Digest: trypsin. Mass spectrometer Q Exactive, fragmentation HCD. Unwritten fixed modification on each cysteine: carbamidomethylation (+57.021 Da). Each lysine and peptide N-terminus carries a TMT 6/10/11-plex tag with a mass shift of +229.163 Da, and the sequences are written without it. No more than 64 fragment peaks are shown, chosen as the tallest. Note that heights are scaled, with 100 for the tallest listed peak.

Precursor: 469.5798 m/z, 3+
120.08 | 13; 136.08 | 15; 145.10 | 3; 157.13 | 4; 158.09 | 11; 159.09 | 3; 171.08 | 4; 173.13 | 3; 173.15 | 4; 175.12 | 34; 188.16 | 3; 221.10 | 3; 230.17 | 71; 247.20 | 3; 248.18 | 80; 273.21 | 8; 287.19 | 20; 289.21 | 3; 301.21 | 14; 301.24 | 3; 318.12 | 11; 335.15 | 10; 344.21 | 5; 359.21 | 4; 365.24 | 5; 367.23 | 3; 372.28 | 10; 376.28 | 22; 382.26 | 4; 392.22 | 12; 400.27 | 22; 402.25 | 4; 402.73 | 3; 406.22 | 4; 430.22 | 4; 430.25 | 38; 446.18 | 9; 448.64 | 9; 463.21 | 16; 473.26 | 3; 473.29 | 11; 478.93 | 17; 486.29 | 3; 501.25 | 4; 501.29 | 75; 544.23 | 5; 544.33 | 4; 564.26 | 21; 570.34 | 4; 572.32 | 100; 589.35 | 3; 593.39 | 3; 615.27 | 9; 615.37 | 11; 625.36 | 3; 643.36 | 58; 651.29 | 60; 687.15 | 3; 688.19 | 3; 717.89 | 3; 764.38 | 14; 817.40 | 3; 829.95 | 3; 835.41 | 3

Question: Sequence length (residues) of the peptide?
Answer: 11 residues in total.

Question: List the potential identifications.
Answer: AEAAALSTQCR, 99%

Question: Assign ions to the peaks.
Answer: b4 at 572.32; b3 at 501.29; whole tag at 230.17; y5 at 651.29; b5 at 643.36; b2 at 430.25; y1 at 175.12; y4 at 564.26; y3 at 463.21; y6 at 764.38; b1 at 301.21; a3 at 473.29; a5 at 615.37; y2-NH3 at 318.12; y1-NH3 at 158.09; y2 at 335.15; y3-NH3 at 446.18; a1 at 273.21; a4 at 544.33; a2 at 402.25; y7 at 835.41; y7-H2O at 817.40

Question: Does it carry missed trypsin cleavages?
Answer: None present.

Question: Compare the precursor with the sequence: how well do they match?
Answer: Taking 469.5802 as the calculated m/z, the error equals -0.8 ppm.